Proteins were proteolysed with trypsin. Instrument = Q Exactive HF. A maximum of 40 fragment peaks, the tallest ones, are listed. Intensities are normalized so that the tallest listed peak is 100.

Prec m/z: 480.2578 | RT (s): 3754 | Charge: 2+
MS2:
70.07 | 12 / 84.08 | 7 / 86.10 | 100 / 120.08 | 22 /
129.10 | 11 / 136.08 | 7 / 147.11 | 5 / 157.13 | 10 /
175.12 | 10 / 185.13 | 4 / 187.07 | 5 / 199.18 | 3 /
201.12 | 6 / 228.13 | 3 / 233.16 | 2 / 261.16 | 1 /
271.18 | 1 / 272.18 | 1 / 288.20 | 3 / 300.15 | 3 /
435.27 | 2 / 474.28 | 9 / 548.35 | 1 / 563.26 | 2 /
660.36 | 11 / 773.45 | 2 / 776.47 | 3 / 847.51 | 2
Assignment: ADIWWLR [0.99]
Modifications: none
Formula: C47H66N12O10
Calculated monoisotopic mass: 958.5025 Da
Share of listed intensity explained: 58%
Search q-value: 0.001
Residues the ladder does not order: A1-D2
Peak assignments: 86.10 L/I immonium; 175.12 y1; 187.07 b2; 271.18 y2-NH3; 288.20 y2; 300.15 b3; 474.28 y3; 660.36 y4; 773.45 y5